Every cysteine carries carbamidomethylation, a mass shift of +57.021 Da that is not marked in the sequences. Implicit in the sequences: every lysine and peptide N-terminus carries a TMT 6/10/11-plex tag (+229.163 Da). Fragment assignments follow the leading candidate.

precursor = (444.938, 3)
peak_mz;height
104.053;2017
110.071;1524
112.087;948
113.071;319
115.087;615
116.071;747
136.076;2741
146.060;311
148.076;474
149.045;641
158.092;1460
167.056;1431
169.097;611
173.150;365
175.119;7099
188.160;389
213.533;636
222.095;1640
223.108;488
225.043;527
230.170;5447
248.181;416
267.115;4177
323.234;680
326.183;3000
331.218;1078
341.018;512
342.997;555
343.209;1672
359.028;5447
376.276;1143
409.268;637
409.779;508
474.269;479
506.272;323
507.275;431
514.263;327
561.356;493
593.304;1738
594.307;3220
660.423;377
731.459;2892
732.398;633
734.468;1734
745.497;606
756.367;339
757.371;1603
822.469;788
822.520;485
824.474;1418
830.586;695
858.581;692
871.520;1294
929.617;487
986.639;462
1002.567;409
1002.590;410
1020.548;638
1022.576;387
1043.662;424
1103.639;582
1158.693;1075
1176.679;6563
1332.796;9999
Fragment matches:
- y1, 175.119
- y8, 1002.590
- b1, 331.218
- b3, 745.497
- b4, 858.581
- b5, 929.617
- b6, 986.639
- b7, 1043.662
- b8, 1158.693
- y1-17, 158.092
- a4, 830.586
- parent, 1332.796
- imm(R-17), 112.087
- whole tag, 230.170
Call: TKGLAGGDR
ID confidence: 0.90
Modified residues: only the fixed ones
Theoretical neutral mass: 1331.7927 Da
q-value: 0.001
From protein: Microtubule-associated protein 1S (MAP1S, Q66K74)
Taxon: Homo sapiens
Observed mass: 1331.792 Da

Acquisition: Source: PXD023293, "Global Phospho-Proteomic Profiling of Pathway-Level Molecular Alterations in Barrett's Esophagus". This sample is of Homo sapiens origin. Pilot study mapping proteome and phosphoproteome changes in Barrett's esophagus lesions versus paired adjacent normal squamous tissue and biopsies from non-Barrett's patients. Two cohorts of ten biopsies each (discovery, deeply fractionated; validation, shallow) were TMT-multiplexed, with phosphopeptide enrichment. Conditions of this sample: material: esophageal biopsy; multiplexed: Barrett's esophagus, paired adjacent normal and non-Barrett's control biopsies. Enzyme used for proteolysis: trypsin. Acquisition was done on Q Exactive HF-X. Fragment m/z values are singly charged equivalents where a charge could be assigned, and as recorded otherwise.